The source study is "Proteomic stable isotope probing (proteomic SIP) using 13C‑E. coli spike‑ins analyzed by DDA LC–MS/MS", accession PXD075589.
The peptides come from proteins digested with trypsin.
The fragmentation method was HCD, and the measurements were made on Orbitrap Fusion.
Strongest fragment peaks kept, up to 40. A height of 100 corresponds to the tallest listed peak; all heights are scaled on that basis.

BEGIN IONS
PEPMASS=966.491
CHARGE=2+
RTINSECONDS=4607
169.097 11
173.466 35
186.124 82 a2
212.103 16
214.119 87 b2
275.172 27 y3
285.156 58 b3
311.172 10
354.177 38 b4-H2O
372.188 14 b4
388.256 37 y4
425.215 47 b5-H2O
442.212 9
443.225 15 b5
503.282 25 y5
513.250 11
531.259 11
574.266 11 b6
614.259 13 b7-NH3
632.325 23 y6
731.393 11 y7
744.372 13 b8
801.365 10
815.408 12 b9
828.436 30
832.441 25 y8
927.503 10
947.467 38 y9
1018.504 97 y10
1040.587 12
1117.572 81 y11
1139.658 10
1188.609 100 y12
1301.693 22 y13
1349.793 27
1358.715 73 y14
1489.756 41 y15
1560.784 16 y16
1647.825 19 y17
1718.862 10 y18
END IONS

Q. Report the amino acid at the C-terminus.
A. Lysine, K.

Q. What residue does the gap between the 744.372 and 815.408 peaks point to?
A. The residue mass of alanine (A) is 71.037, which matches the gap of 71.036.

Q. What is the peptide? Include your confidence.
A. NVASAMGLAVADTVEDLGAK
Certainty: 99%